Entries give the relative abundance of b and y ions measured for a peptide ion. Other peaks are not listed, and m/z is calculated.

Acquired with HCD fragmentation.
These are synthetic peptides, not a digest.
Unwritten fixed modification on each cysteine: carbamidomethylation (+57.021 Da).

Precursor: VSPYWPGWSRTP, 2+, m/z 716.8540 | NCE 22
1317.637 1 [b11]; 1246.600 4 [y10]; 1216.590 1 [b10]; 1149.548 2 [y9]; 986.484 9 [y8]; 973.457 2 [b8];
800.405 63 [y7]; 787.377 1 [b7]; 730.356 1 [b6]; 703.352 4 [y6]; 667.320 9 [y11(2+)]; 659.322 4 [b11(2+)];
646.331 1 [y5]; 633.303 28 [b5]; 623.804 100 [y10(2+)]; 493.746 4 [y8(2+)]; 460.251 4 [y4]; 400.706 1 [y7(2+)];
373.219 1 [y3]; 284.160 1 [b3]; 217.118 1 [y2]; 187.108 3 [b2]; 116.071 1 [y1]

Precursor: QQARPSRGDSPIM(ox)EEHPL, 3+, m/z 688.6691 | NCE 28
1068.503 2 [y9]; 996.497 2 [b9]; 918.426 66 [b16(2+)]; 904.441 12 [y16(2+)]; 849.897 34 [b15(2+)]; 790.872 2 [y14(2+)];
785.376 9 [b14(2+)]; 720.854 2 [b13(2+)]; 647.337 3 [b12(2+)]; 542.268 8 [b10(2+)]; 498.752 25 [b9(2+)]; 495.256 3 [y4];
366.214 6 [y3]; 229.155 100 [y2]; 132.102 4 [y1]

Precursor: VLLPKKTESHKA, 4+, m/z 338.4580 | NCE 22
800.426 5 [y7]; 672.331 2 [y6]; 569.833 4 [y10(2+)]; 513.291 100 [y9(2+)]; 464.764 5 [y8(2+)]; 417.919 47 [y11(3+)];
400.717 1 [y7(2+)]; 380.224 36 [y10(3+)]; 342.529 19 [y9(3+)]; 336.669 1 [y6(2+)]; 221.624 2 [y4(2+)]; 218.150 2 [y2];
213.160 5 [b2]